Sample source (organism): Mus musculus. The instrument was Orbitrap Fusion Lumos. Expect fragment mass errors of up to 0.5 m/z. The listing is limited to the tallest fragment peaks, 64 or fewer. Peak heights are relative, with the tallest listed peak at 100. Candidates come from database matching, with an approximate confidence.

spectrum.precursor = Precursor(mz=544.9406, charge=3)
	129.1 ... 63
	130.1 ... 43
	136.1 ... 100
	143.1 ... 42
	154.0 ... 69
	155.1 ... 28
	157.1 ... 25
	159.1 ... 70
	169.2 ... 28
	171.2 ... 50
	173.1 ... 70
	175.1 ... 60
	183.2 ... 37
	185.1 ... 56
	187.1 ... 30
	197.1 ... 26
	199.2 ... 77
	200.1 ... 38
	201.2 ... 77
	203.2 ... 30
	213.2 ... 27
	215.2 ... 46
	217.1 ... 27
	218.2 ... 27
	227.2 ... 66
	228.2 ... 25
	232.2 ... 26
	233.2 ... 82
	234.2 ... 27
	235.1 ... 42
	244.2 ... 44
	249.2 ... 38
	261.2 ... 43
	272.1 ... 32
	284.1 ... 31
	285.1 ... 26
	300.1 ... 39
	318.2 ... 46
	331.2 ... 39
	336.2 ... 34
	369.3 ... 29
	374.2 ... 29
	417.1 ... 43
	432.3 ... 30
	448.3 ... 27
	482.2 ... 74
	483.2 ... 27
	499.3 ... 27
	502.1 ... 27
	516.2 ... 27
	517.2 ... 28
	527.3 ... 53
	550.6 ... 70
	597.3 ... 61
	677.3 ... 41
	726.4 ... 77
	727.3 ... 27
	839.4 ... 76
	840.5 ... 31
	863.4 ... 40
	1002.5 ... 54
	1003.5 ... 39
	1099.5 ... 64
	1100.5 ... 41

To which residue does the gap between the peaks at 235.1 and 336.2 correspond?
The observed gap, 101.1, agrees with the residue mass of threonine (T), 101.0.

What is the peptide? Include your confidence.
SM[Oxidation]TVVPYLEDLHGR (prob. 99%)

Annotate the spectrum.
175.1 → y1 +R
232.2 → y2 +G
369.3 → y3 +H
482.2 → y4 +L
597.3 → y5 +D
726.4 → y6 +E
839.4 → y7 +L
1002.5 → y8 +Y
502.1 → y8++
1099.5 → y9 +P
550.6 → y9++
235.1 → b2 +SM[Oxidation]
336.2 → b3 +T
218.2 → b4++ +V
157.1 → y1-H2O
217.1 → b2-H2O
417.1 → b4-H2O
517.2 → b5-NH3
516.2 → b5-H2O or y13+++
136.1 → Imm-Y
483.2 → y4 iso1
727.3 → y6 iso1
840.5 → y7 iso1
1003.5 → y8 iso1
1100.5 → y9 iso1